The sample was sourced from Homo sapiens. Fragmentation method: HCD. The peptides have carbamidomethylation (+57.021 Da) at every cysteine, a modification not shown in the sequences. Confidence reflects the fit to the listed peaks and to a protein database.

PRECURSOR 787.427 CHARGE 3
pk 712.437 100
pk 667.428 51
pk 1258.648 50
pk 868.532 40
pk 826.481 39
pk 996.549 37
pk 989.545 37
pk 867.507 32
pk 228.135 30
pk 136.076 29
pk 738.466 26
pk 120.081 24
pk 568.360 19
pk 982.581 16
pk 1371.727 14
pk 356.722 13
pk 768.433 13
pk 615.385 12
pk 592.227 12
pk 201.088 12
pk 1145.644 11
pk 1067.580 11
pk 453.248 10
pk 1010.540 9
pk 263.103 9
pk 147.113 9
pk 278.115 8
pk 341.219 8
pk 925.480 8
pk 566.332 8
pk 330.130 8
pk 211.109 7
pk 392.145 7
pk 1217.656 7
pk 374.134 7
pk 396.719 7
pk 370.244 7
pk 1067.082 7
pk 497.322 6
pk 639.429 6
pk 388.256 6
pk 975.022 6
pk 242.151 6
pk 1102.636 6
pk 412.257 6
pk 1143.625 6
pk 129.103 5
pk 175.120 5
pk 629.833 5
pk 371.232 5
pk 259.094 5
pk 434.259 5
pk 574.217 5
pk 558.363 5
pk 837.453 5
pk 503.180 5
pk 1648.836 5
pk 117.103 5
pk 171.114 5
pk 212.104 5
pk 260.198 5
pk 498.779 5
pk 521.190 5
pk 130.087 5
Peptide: RVQLAVAEEFDLYNPGGLQLK
How sure: 99%
Mods: none
Molecular formula: C107H170N28O32
Calculated mass: 2359.2536 Da
Share of listed intensity explained: 81%
From protein: Amphoterin-induced protein 3 (AMIGO3, Q86WK7)
Observed mass: 2359.259 Da
Marked peaks:
120.081  F immonium
129.103  y1-H2O
130.087  y1-NH3
136.076  Y immonium
147.113  y1
171.114  internal-AV
201.088  internal-AE
212.104  internal-NP
228.135  internal-VQ
242.151  internal-QL
259.094  internal-EE
260.198  y2
263.103  internal-FD
278.115  internal-YN
330.130  internal-AEE
341.219  internal-VQL
356.722  y7(2+)
370.244  y3-H2O
371.232  y3-NH3
374.134  internal-EFD-H2O
388.256  y3
392.145  internal-EFD
412.257  internal-VQLA
434.259  b8(2+)
453.248  internal-PGGLQ
497.322  b4
498.779  b9(2+)
521.190  internal-EEFD
558.363  y5
566.332  internal-PGGLQL
568.360  b5
615.385  y6
629.833  b11(2+)
639.429  a6
667.428  b6
712.437  y7
738.466  b7
826.481  y8
867.507  b8
989.545  y9
996.549  b9
1102.636  y10
1143.625  b10
1217.656  y11
1258.648  b11
1371.727  b12
1648.836  b14